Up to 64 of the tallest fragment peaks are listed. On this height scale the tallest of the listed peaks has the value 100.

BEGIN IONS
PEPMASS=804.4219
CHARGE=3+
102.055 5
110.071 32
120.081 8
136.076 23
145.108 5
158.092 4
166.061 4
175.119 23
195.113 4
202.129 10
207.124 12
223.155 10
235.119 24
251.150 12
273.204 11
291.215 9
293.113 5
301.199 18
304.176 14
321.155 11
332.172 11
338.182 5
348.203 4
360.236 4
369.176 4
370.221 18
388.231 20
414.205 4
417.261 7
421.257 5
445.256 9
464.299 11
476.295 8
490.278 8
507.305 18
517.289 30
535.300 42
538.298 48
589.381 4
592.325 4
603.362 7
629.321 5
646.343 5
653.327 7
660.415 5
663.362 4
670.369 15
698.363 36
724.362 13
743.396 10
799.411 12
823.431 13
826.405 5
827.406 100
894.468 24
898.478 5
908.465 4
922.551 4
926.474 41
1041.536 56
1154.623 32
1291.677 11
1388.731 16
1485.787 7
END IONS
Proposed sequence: [+144.1021]-GVSFYEVPPHLFAVADTVYR
Match confidence: 99%
Other candidates: n/a
Modifications: an iTRAQ 4-plex tag on the N-terminus
Molecular formula: C112[13C]3H167N26[15N]O30
Theoretical neutral mass: 2410.2443 Da
Mass error: -0.2 ppm
Intensity explained: 89%
Cleavages seen: 18 of 19
Marked peaks: 102.055 [imm. E], 110.071 [imm. H], 120.081 [imm. F], 136.076 [imm. Y], 145.108 [whole tag], 158.092 [y1-NH3], 175.119 [y1], 195.113 [internal PP], 202.129 [b1], 207.124 [internal PH-CO], 223.155 [internal HL-CO], 235.119 [internal PH], 251.150 [internal HL], 273.204 [a2], 293.113 [internal YE], 301.199 [b2], 321.155 [y2-NH3], 332.172 [internal PPH], 338.182 [y2], 348.203 [internal PHL], 360.236 [a3], 370.221 [b3-H2O], 388.231 [b3], 445.256 [internal PPHL], 507.305 [a4], 517.289 [b4-H2O], 535.300 [b4], 538.298 [y4], 592.325 [internal PPHLF], 629.321 [b10 2+], 646.343 [y11 2+], 653.327 [y5], 663.362 [internal PPHLFA], 670.369 [a5], 698.363 [b5], 724.362 [y6], 743.396 [y13 2+], 799.411 [a6], 823.431 [y7], 827.406 [b6], 894.468 [y8], 898.478 [a7], 908.465 [b7-H2O], 926.474 [b7], 1041.536 [y9], 1154.623 [y10], 1291.677 [y11], 1388.731 [y12], 1485.787 [y13]

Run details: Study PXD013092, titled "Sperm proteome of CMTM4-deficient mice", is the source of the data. Organism: Mus musculus. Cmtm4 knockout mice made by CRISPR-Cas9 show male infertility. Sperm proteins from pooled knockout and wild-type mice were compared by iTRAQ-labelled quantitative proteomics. Conditions of this sample: material: sperm; itraq mix: Cmtm4 knockout and wild type. Protease used: trypsin. Analysis was carried out on Q Exactive.